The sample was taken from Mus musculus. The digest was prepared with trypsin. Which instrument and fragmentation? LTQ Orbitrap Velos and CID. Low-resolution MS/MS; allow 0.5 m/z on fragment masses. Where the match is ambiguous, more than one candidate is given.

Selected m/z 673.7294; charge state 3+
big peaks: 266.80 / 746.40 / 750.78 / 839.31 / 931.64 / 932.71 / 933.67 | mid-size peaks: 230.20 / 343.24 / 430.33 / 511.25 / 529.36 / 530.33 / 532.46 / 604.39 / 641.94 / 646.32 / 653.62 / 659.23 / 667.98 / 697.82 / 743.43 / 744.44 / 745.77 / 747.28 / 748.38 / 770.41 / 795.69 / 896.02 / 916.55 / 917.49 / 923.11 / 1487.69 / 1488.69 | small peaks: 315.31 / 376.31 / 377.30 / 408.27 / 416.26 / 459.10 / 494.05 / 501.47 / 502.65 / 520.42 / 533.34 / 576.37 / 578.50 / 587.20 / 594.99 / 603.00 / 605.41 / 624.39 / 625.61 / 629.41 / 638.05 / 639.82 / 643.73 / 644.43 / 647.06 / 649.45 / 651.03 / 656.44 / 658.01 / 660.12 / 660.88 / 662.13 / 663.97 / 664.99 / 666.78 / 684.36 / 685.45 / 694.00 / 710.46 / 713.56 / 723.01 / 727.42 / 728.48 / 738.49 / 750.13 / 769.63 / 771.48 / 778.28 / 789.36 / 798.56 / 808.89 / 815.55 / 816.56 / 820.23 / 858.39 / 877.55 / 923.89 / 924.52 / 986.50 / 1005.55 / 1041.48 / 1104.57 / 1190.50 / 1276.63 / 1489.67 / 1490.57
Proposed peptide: [+229.1629]-LSVPSGFSVTAPDK[+229.1629]R
P(correct): 0.99
Calculated mass: 2018.1566 Da | Share of listed intensity explained: 37% | Protein match: Anion exchange protein 2 (Slc4a2, P13808) | Taxon: Mus musculus | Measured neutral mass: 2018.166 Da
Peak identities: 266.80 [y2++], 315.31 [a1], 343.24 [b1], 408.27 [y5++], 430.33 [b2], 501.47 [a3], 502.65 [b8++], 511.25 [b3-H2O], 529.36 [b3], 532.46 [y2], 533.34 [y2 isotope], 603.00 [b10++], 629.41 [y3-H2O or b11-H2O++], 667.98 [parent-H2O+++], 685.45 [a5], 713.56 [b5], 727.42 [y4-NH3], 746.40 [y12++], 770.41 [b6], 771.48 [b6 isotope], 795.69 [y13++], 798.56 [y5-NH3], 815.55 [y5], 839.31 [y14++], 916.55 [y6], 917.49 [b7], 923.11 [b14++], 1487.69 [b13]